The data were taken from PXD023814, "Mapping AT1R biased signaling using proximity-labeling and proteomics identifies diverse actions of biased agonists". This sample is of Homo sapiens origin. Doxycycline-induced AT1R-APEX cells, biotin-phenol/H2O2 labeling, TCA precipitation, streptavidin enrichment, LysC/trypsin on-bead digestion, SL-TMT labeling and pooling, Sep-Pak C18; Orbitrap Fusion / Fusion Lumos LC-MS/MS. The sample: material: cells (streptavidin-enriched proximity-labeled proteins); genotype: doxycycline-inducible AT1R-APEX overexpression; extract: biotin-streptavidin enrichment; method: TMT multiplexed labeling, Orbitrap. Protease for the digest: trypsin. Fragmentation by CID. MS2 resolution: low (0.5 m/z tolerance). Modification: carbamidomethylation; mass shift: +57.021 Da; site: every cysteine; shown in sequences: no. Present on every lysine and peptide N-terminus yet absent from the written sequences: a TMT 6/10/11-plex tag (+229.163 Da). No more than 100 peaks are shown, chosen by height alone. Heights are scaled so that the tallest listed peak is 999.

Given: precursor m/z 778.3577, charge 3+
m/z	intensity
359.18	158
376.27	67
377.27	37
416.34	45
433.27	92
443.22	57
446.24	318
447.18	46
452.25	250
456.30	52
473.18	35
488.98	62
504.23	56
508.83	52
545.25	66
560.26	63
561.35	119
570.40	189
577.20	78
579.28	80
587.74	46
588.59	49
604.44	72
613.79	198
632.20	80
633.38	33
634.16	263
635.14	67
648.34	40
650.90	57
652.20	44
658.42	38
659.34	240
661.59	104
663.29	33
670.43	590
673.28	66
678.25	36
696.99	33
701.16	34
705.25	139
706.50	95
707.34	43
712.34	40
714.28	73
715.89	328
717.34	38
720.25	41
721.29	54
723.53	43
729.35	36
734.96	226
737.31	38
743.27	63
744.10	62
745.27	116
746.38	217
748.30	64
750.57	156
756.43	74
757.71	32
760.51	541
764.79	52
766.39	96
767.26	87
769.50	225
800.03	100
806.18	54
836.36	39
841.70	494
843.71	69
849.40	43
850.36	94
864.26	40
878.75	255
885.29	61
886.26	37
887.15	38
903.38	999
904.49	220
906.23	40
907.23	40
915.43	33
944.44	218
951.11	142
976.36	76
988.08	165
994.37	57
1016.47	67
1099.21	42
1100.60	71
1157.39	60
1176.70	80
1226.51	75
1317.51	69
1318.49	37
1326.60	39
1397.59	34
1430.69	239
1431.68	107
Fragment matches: 359.18 (y3 +PSR), 446.24 (y4 +S), 577.20 (y5 +M), 634.16 (y6 +G), 903.38 (y9 +PTA), 452.25 (y9²⁺), 1016.47 (y10 +I), 508.83 (y10²⁺), 670.43 (y12²⁺ +YC), 994.37 (b8), 1157.39 (b9 +Y), 1317.51 (b10 +C), 659.34 (b10²⁺), 1430.69 (b11 +I), 715.89 (b11²⁺), 850.36 (b14²⁺ +PTA), 878.75 (b15²⁺ +G), 944.44 (b16²⁺ +M), 988.08 (b17²⁺ +S), 976.36 (b8-H2O), 841.70 (b14-H2O²⁺), 705.25 (y7 or b5), 447.18 (y4 iso1), 635.14 (y6 iso1), 904.49 (y9 iso1), 1318.49 (b10 iso1), 1431.68 (b11 iso1)
Leading candidate: TASDTDSSYCIPTAGMSPSR, 99%
Modifications: only the fixed ones
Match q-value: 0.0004
Protein: GRB2-associated-binding protein 1 (GAB1, Q13480)
Location: 365-384
Residues whose order the peaks leave open: T1-S8, P12-A14, P18-R20